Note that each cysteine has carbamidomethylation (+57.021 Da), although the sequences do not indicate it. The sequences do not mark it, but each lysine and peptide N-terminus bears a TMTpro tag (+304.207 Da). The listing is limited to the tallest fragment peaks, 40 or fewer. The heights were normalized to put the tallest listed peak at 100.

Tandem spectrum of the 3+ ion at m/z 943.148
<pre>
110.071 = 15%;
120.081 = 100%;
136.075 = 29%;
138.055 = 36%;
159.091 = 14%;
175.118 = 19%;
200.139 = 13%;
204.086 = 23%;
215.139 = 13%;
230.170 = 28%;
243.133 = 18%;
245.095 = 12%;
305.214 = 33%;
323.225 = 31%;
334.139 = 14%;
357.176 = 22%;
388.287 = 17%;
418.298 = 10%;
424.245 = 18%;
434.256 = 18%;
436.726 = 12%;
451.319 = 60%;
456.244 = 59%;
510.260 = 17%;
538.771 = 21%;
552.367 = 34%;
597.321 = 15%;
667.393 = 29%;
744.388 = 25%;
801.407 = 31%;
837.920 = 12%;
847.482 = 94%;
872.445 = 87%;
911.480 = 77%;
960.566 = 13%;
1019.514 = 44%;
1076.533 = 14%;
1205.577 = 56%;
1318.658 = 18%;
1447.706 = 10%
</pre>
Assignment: EYFGAFGEIENIELPM(ox)DTK
Est. probability: 99%
Chemical formula: C116[13C]14H197N23[15N]4O40S
Theoretical neutral mass: 2826.4283 Da
Intensity explained: 78%
Bonds covered: 14 of 18
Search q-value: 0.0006
From protein: Heterogeneous nuclear ribonucleoprotein D-like (HNRNPDL, O14979)
Protein positions: 251-269
Order not shown by the fragments: N11-L14, P15-M16
What each peak is:
  451.319 y1 +K
  552.367 y2 +T
  667.393 y3 +D
  911.480 y5 +PM(ox)
  456.244 y5 2+
  434.256 b1 +E
  597.321 b2 +Y
  744.388 b3 +F
  801.407 b4 +G
  872.445 b5 +A
  1019.514 b6 +F
  1076.533 b7 +G
  1205.577 b8 +E
  1318.658 b9 +I
  1447.706 b10 +E
  847.482 y5-CH4SO
  424.245 y5-CH4SO 2+
  960.566 y6-CH4SO
  215.139 internal EI-CO
  243.133 internal EI
  245.095 internal PM(ox)
  334.139 internal FGE
  357.176 internal IEN
  120.081 Imm-F
  136.075 Imm-Y
  305.214 whole tag

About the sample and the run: The sample was obtained from Homo sapiens. The protein sample was treated with trypsin for digestion. The fragmentation method was HCD, and the measurements were made on Orbitrap Exploris 480.